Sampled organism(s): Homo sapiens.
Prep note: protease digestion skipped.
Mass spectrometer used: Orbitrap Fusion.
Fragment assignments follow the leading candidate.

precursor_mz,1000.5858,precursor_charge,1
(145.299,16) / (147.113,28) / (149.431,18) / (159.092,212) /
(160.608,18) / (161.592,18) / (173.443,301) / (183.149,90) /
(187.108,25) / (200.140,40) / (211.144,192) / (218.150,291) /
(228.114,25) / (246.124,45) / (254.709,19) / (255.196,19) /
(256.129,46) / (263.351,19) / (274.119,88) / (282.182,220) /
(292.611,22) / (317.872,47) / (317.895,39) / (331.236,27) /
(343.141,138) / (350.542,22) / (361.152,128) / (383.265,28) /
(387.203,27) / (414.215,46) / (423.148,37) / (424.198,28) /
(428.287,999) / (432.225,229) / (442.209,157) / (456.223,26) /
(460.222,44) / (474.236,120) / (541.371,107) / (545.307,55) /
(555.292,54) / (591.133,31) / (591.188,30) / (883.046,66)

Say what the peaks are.
147.113  y1+
159.092  immonium W
183.149  internal-LP-CO
187.108  b2+
200.140  y2-H2O+
211.144  internal-LP
218.150  y2+
246.124  internal-SW-CO
274.119  internal-SW
282.182  internal-PLA
331.236  y3+
343.141  internal-SSW-H2O
361.152  internal-SSW
387.203  internal-SWL
428.287  y4+
432.225  a4+
442.209  b4-H2O+
460.222  b4+
474.236  internal-SSWL
541.371  y5+
555.292  b5-H2O+

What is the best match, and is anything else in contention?
1. VSSWLPLAK: confident

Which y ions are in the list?
y1, y2, y3, y4 and y5.

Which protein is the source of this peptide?
Alpha- and gamma-adaptin-binding protein p34 (AAGAB, Q6PD74), residues 95 to 103.

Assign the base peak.
m/z: 428.287 | Ion: y4+ | Description: the last 4 residues (PLAK), charge 1+

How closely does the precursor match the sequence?
The theoretical m/z is 1000.5826, which gives an error of +3.2 ppm.